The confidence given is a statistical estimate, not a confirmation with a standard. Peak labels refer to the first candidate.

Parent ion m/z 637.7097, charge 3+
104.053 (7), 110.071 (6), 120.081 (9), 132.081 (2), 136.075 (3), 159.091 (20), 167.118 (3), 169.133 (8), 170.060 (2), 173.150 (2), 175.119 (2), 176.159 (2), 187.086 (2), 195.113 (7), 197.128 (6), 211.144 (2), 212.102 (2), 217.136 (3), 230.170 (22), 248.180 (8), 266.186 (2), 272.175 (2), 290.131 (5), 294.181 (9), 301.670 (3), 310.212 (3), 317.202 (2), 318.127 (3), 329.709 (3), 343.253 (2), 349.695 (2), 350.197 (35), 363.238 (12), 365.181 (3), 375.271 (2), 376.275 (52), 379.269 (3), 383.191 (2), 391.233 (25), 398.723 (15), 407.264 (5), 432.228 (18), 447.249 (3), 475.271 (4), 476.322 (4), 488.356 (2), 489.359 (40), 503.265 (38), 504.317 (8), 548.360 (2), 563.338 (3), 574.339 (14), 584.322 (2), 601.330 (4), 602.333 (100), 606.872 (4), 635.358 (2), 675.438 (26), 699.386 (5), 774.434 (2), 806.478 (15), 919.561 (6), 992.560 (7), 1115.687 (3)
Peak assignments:
376.275: y1
489.359: y2
675.438: y3
806.478: y4
919.561: y5
1115.687: y7
606.872: y8^2
317.202: b1
432.228: b2
503.265: b3
602.333: b4
699.386: b5
992.560: b8
329.709: y3-17^2
584.322: b4-18
475.271: a3
574.339: a4
167.118: internal PP-28
169.133: internal VP-28
195.113: internal PP
197.128: internal VP
290.131: internal MW-28
294.181: internal VPP
310.212: internal PVI
318.127: internal MW
383.191: internal DAVP
391.233: internal VPPP
407.264: internal PPVI
504.317: internal PPPVI
635.358: internal PPPVIM
104.053: M immonium
159.091: W immonium
230.170: whole tag
Rank 1: (tmt)-SDAVPPPVIMWLK(tmt)
Confidence: near certain
PTMs: a TMT 6/10/11-plex tag on the N-terminus and a TMT 6/10/11-plex tag on K13
Molecular formula: C85[13C]8H149N17[15N]2O21S
Theoretical neutral mass: 1910.1105 Da
Backbone bonds with an ion: 11 of 12
Source protein: Hemicentin-1 (Hmcn1, D3YXG0)

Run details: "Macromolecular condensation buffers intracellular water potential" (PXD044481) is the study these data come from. In terms of species, the sample is from Mus musculus. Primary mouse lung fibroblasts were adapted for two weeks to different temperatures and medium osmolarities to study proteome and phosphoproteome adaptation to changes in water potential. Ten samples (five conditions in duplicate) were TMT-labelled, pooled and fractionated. Experimental condition: material: primary lung fibroblasts; tmt channels: control, hypoosmotic, hyperosmotic, low temperature, high temperature (duplicates) mixed in one run. Digestion: trypsin. For these measurements the instrument was Q Exactive and fragmentation was done by HCD.